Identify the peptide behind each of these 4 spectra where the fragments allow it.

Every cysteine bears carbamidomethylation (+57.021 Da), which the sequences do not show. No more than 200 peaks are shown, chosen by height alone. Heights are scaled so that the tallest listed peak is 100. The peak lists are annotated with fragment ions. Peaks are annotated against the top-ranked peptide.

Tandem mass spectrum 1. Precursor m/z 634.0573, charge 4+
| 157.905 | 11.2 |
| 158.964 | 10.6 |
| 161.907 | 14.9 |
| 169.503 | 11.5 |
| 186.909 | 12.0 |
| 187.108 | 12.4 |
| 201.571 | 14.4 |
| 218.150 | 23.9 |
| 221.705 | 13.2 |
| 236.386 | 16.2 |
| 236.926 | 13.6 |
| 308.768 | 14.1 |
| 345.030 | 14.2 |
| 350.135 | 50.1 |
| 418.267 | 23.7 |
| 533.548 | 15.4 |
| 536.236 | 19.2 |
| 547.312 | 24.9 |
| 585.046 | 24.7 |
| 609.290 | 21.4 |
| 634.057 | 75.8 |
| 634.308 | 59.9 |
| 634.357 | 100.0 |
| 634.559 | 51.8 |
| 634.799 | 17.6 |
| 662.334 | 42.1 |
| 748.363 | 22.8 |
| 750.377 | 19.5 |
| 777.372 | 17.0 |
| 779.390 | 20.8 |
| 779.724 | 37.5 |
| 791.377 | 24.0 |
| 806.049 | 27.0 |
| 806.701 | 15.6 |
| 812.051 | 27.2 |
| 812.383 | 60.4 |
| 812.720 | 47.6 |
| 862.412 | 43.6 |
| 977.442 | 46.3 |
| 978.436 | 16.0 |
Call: unidentified
Measured neutral mass: 2532.200 Da

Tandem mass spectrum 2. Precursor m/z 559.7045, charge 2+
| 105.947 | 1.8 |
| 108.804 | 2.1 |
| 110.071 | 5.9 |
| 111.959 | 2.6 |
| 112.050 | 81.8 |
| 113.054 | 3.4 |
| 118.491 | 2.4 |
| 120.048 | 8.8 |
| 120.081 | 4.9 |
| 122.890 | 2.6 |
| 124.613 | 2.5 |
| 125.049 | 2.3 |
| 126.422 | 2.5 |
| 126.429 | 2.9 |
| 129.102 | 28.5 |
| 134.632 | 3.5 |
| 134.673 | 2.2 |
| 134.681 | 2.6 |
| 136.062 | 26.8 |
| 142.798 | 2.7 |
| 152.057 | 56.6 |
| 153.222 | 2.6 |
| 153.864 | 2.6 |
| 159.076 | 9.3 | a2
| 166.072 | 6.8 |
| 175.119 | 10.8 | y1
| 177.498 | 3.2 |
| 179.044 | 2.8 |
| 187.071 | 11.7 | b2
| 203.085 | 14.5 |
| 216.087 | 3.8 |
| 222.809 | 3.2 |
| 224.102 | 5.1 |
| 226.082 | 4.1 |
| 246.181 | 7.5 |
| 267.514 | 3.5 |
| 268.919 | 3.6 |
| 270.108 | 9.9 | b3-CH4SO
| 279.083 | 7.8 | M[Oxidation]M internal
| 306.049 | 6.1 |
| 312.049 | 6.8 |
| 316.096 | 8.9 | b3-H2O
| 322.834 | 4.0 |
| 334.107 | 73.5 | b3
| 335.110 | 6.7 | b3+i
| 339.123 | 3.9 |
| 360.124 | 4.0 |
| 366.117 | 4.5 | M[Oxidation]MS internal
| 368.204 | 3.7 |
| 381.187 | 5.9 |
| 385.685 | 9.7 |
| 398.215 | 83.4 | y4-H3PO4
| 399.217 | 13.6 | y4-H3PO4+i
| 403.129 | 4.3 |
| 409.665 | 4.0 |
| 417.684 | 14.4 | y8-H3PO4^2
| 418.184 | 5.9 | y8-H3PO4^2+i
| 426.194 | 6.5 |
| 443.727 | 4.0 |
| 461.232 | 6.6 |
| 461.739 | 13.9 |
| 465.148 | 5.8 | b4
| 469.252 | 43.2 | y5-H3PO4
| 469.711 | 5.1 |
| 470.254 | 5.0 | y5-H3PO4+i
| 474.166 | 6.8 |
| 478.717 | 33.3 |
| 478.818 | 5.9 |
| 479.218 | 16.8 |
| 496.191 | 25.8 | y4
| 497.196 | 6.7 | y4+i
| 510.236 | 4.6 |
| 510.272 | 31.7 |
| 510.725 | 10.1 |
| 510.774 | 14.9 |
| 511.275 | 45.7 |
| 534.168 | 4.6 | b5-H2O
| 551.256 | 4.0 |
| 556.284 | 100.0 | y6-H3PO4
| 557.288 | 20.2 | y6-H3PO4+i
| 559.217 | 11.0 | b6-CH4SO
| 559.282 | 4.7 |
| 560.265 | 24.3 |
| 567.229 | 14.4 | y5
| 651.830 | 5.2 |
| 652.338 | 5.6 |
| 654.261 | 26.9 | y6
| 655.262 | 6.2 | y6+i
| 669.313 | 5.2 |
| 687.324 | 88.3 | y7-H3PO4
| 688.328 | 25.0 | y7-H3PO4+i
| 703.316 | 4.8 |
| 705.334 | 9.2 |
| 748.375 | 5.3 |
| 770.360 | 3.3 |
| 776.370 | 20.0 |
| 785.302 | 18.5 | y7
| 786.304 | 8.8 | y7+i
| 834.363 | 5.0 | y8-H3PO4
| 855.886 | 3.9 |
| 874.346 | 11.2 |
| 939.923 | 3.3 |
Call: DAM[Oxidation]MSAPGS[Phospho]R (99%)
PTMs: oxidation on M3 and phosphorylation on S9; Calculated monoisotopic mass: 1117.3933 Da; Intensity explained: 50%; Measured neutral mass: 1117.394 Da

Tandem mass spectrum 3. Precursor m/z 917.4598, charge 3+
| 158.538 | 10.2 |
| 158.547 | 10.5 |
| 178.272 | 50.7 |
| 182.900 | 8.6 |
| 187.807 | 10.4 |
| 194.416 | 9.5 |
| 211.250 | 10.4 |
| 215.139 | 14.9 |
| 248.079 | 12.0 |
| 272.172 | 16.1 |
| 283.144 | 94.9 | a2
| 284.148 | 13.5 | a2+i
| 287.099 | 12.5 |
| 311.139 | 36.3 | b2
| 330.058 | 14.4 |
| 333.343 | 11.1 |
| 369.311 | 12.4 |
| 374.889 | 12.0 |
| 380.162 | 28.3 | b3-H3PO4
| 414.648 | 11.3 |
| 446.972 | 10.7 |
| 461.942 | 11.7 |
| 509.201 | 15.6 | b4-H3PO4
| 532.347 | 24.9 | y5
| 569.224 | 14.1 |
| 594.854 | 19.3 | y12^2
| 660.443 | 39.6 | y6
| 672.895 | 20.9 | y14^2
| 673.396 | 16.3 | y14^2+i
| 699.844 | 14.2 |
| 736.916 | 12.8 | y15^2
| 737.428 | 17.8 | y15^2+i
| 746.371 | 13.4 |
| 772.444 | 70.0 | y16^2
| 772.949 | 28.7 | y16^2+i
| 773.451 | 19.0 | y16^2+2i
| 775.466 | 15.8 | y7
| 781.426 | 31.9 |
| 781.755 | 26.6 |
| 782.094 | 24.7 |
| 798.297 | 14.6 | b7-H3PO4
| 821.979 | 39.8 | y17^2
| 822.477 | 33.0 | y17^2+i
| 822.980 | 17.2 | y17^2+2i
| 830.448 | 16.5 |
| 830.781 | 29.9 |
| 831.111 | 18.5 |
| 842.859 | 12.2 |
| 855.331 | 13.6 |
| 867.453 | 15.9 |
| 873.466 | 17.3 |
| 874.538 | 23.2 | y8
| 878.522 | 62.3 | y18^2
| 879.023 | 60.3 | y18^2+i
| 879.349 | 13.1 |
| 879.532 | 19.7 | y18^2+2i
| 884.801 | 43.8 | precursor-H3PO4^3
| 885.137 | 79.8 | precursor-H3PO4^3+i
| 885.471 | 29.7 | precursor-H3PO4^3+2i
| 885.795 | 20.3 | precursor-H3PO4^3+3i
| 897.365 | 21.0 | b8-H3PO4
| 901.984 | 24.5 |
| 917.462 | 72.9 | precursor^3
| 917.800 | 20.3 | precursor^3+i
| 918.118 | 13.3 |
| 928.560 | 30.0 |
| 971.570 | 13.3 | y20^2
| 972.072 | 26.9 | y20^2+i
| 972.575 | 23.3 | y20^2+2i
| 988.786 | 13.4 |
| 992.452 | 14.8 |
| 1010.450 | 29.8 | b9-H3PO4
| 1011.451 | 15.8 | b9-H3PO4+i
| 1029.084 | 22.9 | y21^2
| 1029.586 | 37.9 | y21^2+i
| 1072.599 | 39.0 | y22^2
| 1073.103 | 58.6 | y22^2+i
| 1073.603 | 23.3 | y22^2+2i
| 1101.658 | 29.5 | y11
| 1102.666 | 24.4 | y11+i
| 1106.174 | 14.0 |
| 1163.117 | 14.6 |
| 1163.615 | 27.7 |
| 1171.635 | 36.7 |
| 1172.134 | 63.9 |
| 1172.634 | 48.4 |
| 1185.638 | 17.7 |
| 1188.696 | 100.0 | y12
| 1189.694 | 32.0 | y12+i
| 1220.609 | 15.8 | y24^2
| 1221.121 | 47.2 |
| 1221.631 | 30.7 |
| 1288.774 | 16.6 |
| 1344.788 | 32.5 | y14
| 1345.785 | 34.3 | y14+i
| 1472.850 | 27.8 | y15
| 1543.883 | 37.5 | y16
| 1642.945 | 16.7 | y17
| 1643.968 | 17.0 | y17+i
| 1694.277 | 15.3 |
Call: YFS[Phospho]ESDSVLVAQGVSGAVVDKGSIKK (85%); YFSES[Phospho]DSVLVAQGVSGAVVDKGSIKK (10%)
The doubt is over which residue is modified.
PTMs: phosphorylation on S3; Calculated monoisotopic mass: 2749.3575 Da; Intensity explained: 64%; Measured neutral mass: 2749.358 Da

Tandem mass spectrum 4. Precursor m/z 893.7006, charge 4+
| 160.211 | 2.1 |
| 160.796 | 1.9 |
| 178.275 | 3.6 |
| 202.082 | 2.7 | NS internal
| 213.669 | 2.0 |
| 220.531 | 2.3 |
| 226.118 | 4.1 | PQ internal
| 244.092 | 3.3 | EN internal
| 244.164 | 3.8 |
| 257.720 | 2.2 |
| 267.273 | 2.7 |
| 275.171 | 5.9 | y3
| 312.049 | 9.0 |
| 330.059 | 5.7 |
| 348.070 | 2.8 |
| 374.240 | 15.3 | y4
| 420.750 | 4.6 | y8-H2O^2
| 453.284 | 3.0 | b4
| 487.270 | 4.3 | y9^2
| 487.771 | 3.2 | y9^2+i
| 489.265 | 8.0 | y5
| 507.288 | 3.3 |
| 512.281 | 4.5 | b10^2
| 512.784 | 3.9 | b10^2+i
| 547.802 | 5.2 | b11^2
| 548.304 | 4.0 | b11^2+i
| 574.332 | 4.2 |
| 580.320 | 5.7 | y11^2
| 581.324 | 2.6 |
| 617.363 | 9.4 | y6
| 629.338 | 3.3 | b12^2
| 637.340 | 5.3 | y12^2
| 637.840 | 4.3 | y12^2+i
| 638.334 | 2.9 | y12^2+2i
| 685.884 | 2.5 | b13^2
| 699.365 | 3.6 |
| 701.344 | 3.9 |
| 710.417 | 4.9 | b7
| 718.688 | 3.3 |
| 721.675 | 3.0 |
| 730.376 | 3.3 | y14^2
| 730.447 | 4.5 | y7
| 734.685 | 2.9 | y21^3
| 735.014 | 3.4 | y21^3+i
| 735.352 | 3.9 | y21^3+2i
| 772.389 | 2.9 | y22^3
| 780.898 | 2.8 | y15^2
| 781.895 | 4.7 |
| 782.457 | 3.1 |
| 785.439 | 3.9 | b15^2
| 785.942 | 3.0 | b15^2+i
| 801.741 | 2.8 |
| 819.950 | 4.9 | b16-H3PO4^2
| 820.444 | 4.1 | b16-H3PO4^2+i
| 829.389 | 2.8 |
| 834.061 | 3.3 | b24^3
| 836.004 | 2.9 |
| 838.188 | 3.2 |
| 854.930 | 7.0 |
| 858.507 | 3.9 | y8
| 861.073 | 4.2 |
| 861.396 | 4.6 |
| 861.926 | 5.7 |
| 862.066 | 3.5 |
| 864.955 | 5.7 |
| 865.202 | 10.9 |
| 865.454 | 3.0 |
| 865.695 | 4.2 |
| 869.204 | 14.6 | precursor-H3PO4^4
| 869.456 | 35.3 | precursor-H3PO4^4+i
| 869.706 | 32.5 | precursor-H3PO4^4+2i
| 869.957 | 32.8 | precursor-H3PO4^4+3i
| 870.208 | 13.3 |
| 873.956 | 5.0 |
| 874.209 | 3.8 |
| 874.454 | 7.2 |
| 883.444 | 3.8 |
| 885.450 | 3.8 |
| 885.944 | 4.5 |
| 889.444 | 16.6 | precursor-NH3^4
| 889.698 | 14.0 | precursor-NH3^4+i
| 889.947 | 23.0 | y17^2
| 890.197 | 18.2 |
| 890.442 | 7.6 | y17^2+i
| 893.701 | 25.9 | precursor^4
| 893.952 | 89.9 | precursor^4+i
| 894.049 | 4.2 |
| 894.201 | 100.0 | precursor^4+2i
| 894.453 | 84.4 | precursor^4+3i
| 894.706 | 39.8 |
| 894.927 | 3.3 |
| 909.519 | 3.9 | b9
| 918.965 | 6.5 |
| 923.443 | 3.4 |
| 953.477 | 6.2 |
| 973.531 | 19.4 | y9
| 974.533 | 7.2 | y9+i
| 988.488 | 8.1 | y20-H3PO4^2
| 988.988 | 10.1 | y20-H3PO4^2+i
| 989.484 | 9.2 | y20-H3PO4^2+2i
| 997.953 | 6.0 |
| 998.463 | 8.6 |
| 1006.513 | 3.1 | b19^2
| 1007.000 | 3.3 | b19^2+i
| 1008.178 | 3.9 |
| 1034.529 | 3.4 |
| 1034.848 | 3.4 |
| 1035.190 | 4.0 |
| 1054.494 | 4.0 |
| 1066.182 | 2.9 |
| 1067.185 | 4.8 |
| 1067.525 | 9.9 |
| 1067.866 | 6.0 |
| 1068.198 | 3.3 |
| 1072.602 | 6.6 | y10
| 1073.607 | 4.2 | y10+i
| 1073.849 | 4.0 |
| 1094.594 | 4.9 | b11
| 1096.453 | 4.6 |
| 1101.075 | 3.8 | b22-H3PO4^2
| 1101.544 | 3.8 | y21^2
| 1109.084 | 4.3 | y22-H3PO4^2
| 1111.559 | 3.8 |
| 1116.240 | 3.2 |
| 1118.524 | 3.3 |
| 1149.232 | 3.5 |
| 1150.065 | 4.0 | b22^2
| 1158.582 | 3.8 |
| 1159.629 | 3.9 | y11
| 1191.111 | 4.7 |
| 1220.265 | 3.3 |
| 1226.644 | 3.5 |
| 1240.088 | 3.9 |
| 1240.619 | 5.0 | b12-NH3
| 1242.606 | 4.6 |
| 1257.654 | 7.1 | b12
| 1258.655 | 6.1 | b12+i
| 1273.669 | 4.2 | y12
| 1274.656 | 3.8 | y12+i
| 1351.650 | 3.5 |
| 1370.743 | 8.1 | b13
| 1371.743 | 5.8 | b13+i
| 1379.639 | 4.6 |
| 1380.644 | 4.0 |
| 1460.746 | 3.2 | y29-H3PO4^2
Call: KPQVTVGAQNAYLKAS[Phospho]GAFTGENSVDQIKDVGAK (85%); KPQVTVGAQNAYLKASGAFT[Phospho]GENSVDQIKDVGAK (10%)
The doubt is over which residue is modified.
PTMs: phosphorylation on S16; Calculated monoisotopic mass: 3570.7719 Da; Intensity explained: 68%; Measured neutral mass: 3570.773 Da

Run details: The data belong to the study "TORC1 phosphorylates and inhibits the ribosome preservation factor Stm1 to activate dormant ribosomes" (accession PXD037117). Species listed for the study: Saccharomyces cerevisiae and Homo sapiens. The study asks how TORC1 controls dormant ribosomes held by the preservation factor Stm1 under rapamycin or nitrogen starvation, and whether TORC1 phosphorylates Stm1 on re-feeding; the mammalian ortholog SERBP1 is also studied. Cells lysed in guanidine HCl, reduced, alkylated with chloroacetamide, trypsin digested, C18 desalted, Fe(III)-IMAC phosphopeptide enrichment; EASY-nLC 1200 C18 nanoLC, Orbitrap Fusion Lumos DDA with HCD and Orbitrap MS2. Spectra were acquired on Orbitrap Fusion Lumos.